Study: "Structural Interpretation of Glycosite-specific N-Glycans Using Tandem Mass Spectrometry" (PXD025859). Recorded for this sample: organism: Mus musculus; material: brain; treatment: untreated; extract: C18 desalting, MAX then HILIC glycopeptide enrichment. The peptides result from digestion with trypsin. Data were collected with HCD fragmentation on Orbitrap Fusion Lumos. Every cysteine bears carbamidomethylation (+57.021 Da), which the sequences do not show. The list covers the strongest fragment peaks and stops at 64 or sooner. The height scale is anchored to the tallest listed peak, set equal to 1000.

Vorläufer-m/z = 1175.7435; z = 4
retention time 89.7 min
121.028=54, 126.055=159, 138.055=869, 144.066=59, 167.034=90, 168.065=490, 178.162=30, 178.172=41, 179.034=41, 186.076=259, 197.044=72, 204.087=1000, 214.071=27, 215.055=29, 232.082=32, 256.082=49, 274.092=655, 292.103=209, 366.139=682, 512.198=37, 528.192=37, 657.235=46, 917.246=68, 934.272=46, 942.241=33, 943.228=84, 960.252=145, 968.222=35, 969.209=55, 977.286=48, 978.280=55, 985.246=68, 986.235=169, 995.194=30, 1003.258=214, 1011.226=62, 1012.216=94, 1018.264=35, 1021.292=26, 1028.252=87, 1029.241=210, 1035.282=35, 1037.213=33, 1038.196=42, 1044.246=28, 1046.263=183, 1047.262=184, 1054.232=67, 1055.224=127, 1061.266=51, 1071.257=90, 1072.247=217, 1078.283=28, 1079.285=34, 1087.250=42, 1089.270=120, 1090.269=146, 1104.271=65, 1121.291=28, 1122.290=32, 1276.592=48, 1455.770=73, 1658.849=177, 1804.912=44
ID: unidentified
Observed mass: 4698.945 Da